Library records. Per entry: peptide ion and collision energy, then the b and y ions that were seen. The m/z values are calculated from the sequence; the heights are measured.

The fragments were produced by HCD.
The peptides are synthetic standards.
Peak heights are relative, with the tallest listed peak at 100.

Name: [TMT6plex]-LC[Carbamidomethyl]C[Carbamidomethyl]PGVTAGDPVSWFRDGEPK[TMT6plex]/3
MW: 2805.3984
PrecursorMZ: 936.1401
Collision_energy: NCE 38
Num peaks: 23
343.254 23 b1
376.276 28 y1
473.328 35 y2
503.285 11 b2
602.371 4 y3
659.393 13 y4
663.316 16 b3
675.854 2 y9^2+
773.914 100 y11^2+
774.419 67 y5
817.390 6 b5
916.458 10 b6
945.981 4 y15^2+
1017.506 4 b7
1024.026 2 y17^2+
1072.552 7 y18^2+
1074.514 10 b17^2+
1088.543 4 b8
1167.546 5 b19^2+
1232.583 2 y20^2+
1260.591 20 b10
1543.745 2 b13
1546.822 5 y11

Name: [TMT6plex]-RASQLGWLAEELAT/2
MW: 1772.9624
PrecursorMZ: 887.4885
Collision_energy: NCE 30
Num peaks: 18
120.066 2 y1
191.103 4 y2
386.271 2 b1
514.796 9 b7^2+
544.340 1 b3
571.338 16 b8^2+
606.856 15 b9^2+
671.377 33 b10^2+
735.899 100 b11^2+
785.483 5 b5
792.441 48 b12^2+
827.959 30 b13^2+
842.505 3 b6
1028.584 5 b7
1141.668 6 b8
1212.705 4 b9
1341.748 3 b10
1470.790 5 b11

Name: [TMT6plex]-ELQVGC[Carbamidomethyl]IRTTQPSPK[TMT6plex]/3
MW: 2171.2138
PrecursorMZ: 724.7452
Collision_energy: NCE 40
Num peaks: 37
237.168 5 y2^2+
329.210 1 y4^2+
359.213 69 b1
376.276 25 y1
472.297 35 b2
473.328 100 y2
560.361 17 y3
593.334 15 b8^2+
600.355 67 b3
628.880 3 y9^2+
643.858 1 b9^2+
657.413 69 y4
694.382 6 b10^2+
699.424 27 b4
708.895 2 y10^2+
737.406 13 y11^2+
756.445 24 b5
758.411 11 b11^2+
785.472 3 y5
786.940 11 y12^2+
806.938 2 b12^2+
850.454 7 b13^2+
850.969 16 y13^2+
886.520 8 y6
898.980 3 b14^2+
907.511 21 y14^2+
916.476 33 b6
987.567 13 y7
1029.560 11 b7
1143.668 4 y8
1387.756 2 b10
1416.783 4 y10
1473.805 5 y11
1515.815 6 b11
1572.873 3 y12
1612.868 1 b12
1700.932 2 y13

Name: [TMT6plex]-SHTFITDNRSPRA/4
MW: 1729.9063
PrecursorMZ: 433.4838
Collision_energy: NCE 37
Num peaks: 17
227.634 26 b2^2+
278.158 20 b3^2+
293.675 3 y5^2+
317.202 19 b1
343.209 7 y3
350.696 100 y6^2+
351.692 13 b4^2+
408.210 6 y7^2+
430.241 9 y4
454.261 37 b2
458.733 38 y8^2+
515.275 48 y9^2+
516.272 10 b7^2+
555.309 11 b3
588.810 27 y10^2+
639.333 10 y11^2+
702.377 4 b4

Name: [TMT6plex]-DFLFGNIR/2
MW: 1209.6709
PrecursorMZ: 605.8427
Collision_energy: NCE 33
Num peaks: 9
175.119 5 y1
345.197 4 b1
492.266 2 b2
605.350 11 b3
606.336 100 y5
752.418 2 b4
809.440 1 b5
866.488 3 y7
923.482 3 b6

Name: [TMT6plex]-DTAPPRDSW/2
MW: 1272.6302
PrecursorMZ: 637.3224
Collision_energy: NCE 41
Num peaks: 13
205.097 11 y1
292.129 7 y2
345.197 29 b1
434.248 10 b6^2+
446.245 36 b2
491.761 13 b7^2+
517.282 100 b3
535.277 7 b8^2+
614.335 7 b4
660.310 6 y5
757.363 26 y6
828.400 15 y7
929.448 55 y8

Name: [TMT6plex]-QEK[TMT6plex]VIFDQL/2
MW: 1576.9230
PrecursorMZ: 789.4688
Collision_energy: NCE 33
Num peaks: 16
260.160 2 y2
358.229 5 b1
375.187 1 y3
472.302 20 b4^2+
487.271 5 b2
528.845 31 b5^2+
602.379 16 b6^2+
659.892 100 b7^2+
723.922 24 b8^2+
844.529 2 b3
943.598 3 b4
1056.682 3 b5
1091.666 2 y7
1203.750 1 b6
1220.709 2 y8
1318.777 2 b7

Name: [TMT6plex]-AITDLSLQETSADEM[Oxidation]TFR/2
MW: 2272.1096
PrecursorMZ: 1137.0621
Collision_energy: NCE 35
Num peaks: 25
175.119 17 y1
301.207 65 b1
322.187 14 y2
414.291 38 b2
423.235 8 y3
515.339 16 b3
570.270 3 y4
630.366 100 b4
699.313 9 y5
743.450 30 b5
830.482 34 b6
885.377 2 y7
943.566 16 b7
1071.625 20 b8
1200.667 14 b9
1202.499 2 y10
1301.715 4 b10
1330.558 2 y11
1388.747 2 b11
1459.784 2 b12
1530.674 2 y13
1574.811 11 b13
1643.758 2 y14
1703.854 4 b14
1859.833 2 y16

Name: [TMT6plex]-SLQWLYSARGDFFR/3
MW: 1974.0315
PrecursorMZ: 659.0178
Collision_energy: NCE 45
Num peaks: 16
175.119 79 y1
317.202 37 b1
321.156 3 y5^2+
322.187 7 y2
430.286 47 b2
434.725 2 y7^2+
469.256 50 y3
478.241 3 y8^2+
558.345 100 b3
584.283 3 y4
641.304 13 y5
709.354 3 y11^2+
744.424 23 b4
753.899 10 b11^2+
773.383 2 y12^2+
857.508 6 b5

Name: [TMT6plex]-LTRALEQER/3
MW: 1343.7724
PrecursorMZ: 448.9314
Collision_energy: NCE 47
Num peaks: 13
175.119 100 y1
300.705 33 b3^2+
304.162 13 y2
336.224 8 b4^2+
343.254 61 b1
392.766 4 b5^2+
432.220 21 y3
444.302 26 b2
457.287 6 b6^2+
561.263 16 y4
600.403 6 b3
674.347 11 y5
745.384 21 y6